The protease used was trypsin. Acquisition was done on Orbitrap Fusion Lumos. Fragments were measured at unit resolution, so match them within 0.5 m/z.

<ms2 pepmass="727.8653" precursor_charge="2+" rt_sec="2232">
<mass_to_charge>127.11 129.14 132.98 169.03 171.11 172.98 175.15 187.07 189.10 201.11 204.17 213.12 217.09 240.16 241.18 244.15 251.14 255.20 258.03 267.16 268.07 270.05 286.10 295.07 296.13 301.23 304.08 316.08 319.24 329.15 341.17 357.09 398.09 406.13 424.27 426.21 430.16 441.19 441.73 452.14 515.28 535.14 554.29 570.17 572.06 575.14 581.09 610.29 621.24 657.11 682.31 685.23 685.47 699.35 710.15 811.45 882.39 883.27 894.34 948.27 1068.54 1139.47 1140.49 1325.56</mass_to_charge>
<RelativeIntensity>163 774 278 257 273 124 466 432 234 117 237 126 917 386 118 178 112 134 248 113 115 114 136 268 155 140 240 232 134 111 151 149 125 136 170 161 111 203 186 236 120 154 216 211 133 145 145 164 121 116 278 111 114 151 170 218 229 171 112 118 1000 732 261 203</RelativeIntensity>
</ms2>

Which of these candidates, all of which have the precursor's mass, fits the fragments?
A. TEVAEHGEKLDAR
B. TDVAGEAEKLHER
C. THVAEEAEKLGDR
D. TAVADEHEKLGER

Candidate B. Matched ions (b and y): 1 for A, 15 for B, 2 for C and 3 for D.

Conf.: 99%
Explained peaks:
y1+	175.15
a2+	189.10
b2+	217.09
y2-H2O+	286.10
y2+	304.08
b3+	316.08
b5-H2O+	426.21
y3+	441.19
y7++	441.73
y4+	554.29
y5+	682.31
y6+	811.45
y7+	882.39
y9+	1068.54
y10+	1139.47
y10+ isotope	1140.49